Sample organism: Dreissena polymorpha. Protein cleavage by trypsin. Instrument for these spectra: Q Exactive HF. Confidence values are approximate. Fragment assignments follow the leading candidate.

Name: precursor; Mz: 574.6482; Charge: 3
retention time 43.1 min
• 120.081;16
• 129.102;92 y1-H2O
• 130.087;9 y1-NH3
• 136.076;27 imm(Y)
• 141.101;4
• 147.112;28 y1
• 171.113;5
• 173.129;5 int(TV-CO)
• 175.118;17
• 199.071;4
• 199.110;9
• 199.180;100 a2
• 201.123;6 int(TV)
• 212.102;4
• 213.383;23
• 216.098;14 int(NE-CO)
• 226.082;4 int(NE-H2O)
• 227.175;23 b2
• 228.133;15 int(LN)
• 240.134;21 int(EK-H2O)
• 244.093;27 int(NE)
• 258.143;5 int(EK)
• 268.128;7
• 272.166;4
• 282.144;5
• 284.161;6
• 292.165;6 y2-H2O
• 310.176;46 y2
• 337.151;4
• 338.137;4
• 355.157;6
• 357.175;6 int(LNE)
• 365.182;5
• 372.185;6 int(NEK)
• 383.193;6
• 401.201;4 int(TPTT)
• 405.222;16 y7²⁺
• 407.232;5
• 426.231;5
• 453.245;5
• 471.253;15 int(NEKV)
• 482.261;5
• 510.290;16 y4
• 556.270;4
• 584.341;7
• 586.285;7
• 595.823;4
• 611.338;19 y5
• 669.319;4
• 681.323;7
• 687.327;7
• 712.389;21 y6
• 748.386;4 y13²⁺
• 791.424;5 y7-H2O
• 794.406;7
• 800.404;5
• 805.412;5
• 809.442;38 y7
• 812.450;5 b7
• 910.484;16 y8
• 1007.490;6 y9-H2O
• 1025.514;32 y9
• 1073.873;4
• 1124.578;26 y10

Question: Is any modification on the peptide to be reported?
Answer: None to report.

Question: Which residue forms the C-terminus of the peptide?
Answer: Lysine (K)

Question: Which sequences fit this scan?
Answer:
  ILNEKVDTPTTTVYK: 0.99

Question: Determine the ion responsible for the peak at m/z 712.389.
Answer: Ion y6 is the peak at m/z 712.389: the last 6 residues (TTTVYK), charge 1+.

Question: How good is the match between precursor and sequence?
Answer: The error is -1.1 ppm, given a calculated m/z of 574.6488.

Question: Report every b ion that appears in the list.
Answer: b2 and b7.

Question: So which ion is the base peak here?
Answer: m/z 199.180 = a2; the first 2 residues (IL), charge 1+, minus CO.